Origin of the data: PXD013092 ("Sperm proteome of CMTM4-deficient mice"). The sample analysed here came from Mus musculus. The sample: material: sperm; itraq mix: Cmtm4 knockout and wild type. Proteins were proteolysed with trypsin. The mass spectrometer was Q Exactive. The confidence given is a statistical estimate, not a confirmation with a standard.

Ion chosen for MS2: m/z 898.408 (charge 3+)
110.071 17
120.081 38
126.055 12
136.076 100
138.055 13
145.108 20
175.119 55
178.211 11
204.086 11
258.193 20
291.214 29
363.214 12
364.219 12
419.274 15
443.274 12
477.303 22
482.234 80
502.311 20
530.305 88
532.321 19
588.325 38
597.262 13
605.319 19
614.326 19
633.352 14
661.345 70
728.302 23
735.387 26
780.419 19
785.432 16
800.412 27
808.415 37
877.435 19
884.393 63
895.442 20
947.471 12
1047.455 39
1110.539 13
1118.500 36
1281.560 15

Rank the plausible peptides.
(+144.10)-LSGQMFSTGSGNTYAYGVMDSGYR (0.99)

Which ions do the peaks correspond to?
120.081: F immonium, 136.076: Y immonium, 145.108: tag ion, 175.119: y1, 258.193: b1, 482.234: y4, 502.311: a4, 530.305: b4, 597.262: y5, 633.352: a5, 661.345: b5, 728.302: y6, 780.419: a6, 808.415: b6, 877.435: b7-H2O, 884.393: y8, 895.442: b7, 1047.455: y9, 1118.500: y10, 1281.560: y11

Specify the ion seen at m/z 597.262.
mz=597.262; ion=y5; description=the last 5 residues (DSGYR), charge 1+

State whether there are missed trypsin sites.
Missed cleavages: none.

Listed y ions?
y1, y4, y5, y6, y8, y9, y10 and y11.